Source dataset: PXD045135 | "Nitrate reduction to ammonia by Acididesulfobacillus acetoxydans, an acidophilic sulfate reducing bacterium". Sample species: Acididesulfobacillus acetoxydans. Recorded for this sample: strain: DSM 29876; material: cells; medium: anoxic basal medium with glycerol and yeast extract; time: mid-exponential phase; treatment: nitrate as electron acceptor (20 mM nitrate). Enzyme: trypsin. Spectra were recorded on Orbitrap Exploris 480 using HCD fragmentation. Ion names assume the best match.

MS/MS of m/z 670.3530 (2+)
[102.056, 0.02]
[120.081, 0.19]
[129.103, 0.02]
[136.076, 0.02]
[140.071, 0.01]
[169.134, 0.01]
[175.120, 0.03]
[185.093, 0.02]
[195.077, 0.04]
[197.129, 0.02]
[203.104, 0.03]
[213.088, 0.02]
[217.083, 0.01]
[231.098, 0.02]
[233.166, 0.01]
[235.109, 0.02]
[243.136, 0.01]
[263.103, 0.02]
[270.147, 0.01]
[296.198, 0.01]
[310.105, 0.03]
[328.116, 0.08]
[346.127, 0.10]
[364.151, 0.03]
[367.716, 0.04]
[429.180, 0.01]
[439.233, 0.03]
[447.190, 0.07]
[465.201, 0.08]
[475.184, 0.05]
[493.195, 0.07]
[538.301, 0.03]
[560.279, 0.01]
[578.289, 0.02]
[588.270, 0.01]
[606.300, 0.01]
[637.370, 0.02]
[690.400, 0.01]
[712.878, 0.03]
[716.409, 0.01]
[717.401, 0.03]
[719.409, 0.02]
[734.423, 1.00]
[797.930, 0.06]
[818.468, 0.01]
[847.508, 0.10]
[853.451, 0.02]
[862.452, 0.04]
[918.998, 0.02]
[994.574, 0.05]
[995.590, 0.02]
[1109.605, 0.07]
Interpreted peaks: 175.120 (y1+), 439.233 (y3+), 538.301 (y4+), 637.370 (y5+), 734.423 (y6+), 367.716 (y6++), 847.508 (y7+), 994.574 (y8+), 1109.605 (y9+), 231.098 (b2+), 346.127 (b3+), 493.195 (b4+), 716.409 (y6-H2O+), 717.401 (y6-NH3+), 213.088 (b2-H2O+), 328.116 (b3-H2O+), 475.184 (b4-H2O+), 588.270 (b5-H2O+), 102.056 (a1+), 203.104 (a2+), 465.201 (a4+), 169.134 (int. PV-CO), 197.129 (int. PV), 217.083 (int. TD), 235.109 (int. DF-CO), 263.103 (int. DF), 296.198 (int. PVV), 364.151 (int. TDF), 120.081 (imm. F), 136.076 (imm. Y)
Ranking:
1. ETDFIPVVTYR (prob. 0.99)
Chemical formula: C62H94N14O19
Precursor error: +7.1 ppm
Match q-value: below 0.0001
Species: Acididesulfobacillus acetoxydans